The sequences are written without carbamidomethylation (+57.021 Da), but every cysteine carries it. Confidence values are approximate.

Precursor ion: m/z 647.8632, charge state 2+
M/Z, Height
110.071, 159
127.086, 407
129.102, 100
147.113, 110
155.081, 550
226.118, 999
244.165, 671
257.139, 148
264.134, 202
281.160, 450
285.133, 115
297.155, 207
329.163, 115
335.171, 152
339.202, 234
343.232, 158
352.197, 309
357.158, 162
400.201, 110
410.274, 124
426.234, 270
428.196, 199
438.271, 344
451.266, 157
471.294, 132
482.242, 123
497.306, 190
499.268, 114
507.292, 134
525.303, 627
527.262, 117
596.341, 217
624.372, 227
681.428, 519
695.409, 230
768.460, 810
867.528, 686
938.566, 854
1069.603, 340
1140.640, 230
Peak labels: 226.12 [b3], 938.57 [y10], 768.46 [y8], 867.53 [y9], 244.17 [y2], 155.08 [b2], 681.43 [y7], 127.09 [a2], 438.27 [int. PLGAV], 1069.60 [y11], 339.20 [int. PLGA], 1140.64 [y12], 428.20 [b5], 357.16 [b4], 343.23 [y3], 471.29 [y5], 527.26 [b6], 329.16 [a4], 499.27 [a6], 147.11 [y1], 400.20 [a5], 129.10 [y1-H2O]
Matches:
1. GPAMAVSPLGAVPK, very strong, 99%
Modifications: none; Monoisotopic mass: 1293.7115 Da; Matched intensity: 66%; Backbone bonds with an ion: 10 of 13; Order taken from the database: G1-P2, P8-L9, G10-A11

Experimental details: Enzyme: trypsin. Which instrument? Orbitrap Fusion Lumos.